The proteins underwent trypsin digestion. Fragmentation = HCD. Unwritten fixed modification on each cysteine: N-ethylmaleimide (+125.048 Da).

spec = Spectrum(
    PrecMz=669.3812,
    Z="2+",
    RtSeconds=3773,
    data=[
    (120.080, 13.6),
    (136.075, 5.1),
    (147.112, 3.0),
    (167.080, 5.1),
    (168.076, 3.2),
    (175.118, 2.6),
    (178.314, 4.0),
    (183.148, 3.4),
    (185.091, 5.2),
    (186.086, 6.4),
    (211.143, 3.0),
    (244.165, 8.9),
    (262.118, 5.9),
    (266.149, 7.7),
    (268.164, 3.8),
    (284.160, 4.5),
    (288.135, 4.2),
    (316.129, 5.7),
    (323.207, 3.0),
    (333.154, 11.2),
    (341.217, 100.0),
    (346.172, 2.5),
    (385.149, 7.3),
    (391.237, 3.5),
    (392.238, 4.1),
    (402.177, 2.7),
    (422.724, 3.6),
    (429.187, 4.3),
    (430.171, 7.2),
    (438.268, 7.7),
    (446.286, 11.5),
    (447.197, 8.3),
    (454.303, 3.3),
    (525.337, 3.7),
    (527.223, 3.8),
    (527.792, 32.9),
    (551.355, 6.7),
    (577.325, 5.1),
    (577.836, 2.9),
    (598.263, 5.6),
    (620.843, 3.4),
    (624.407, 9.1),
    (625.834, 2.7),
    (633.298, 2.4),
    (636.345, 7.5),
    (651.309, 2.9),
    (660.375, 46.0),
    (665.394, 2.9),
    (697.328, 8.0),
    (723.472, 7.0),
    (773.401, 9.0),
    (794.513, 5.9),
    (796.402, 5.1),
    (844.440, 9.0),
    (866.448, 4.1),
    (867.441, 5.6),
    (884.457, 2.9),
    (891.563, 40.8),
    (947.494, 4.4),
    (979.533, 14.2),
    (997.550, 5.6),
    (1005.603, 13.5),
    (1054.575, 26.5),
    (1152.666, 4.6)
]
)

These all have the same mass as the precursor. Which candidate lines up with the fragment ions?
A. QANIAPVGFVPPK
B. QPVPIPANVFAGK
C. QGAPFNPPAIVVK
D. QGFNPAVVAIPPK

Result: D, QGFNPAVVAIPPK. Matched b and y ion counts: 4 for A, 1 for B, 4 for C and 17 for D.

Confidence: 99%
Matched peaks: 120.080: immonium F, 147.112: y1, 168.076: b2-H2O, 183.148: int IP-CO, 186.086: b2, 211.143: int IP, 244.165: y2, 262.118: int FN, 268.164: int PAV, 316.129: b3-NH3, 323.207: y3-H2O, 333.154: b3, 341.217: y3, 429.187: b4-H2O, 430.171: b4-NH3, 438.268: int PAVVA, 446.286: y9²⁺, 447.197: b4, 454.303: y4, 525.337: y5, 527.223: b5-NH3, 551.355: int PAVVAI, 598.263: b6-NH3, 624.407: y6, 660.375: p-H2O²⁺, 697.328: b7-NH3, 723.472: y7, 794.513: y8, 796.402: b8-NH3, 866.448: b9-H2O, 867.441: b9-NH3, 884.457: b9, 891.563: y9, 979.533: b10-H2O, 997.550: b10, 1005.603: y10, 1152.666: y11